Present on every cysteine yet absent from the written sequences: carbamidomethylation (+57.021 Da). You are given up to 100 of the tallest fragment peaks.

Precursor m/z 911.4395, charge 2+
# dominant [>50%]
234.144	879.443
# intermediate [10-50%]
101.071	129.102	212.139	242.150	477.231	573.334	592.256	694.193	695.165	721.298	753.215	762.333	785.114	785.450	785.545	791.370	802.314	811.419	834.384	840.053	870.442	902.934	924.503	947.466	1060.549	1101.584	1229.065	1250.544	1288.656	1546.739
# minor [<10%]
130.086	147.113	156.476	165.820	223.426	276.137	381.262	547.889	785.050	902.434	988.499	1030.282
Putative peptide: KM(+15.99)EEEVLLLEDQN(+0.98)SK (prob. 0.90); or KM(+15.99)EEEVLLLEDQ(+0.98)NSK (prob. 0.05)
The site of the modification is ambiguous.
Modifications: oxidation on M2 and deamidation on N13; Monoisotopic mass: 1820.8714 Da; Error: -3.8 ppm; Share of listed intensity explained: 66%; Bond coverage: 10 of 14; Source protein: Myosin-10 (Myh10, Q61879); Residues: 982-996
Assigned peaks under the best match: 101.071 [immonium Q]; 129.102 [y1-H2O]; 130.086 [y1-NH3]; 147.113 [y1]; 212.139 [b2-CH4SO]; 234.144 [y2]; 276.137 [b2]; 477.231 [y4]; 592.256 [y5]; 721.298 [y6]; 762.333 [b6]; 811.419 [b7-CH4SO]; 834.384 [y7]; 879.443 [parent-CH4SO²⁺]; 902.434 [parent-H2O²⁺]; 902.934 [parent-NH3²⁺]; 924.503 [b8-CH4SO]; 947.466 [y8]; 988.499 [b8]; 1060.549 [y9]; 1101.584 [b9]; 1288.656 [y11]; 1546.739 [y13]

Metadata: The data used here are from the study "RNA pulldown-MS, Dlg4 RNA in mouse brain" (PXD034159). Taxonomy: Mus musculus. Experimental condition: material: brain lysate; extract: RNA pulldown eluate (biotin elution). Protein digestion was performed with trypsin. Data acquired on Q Exactive HF.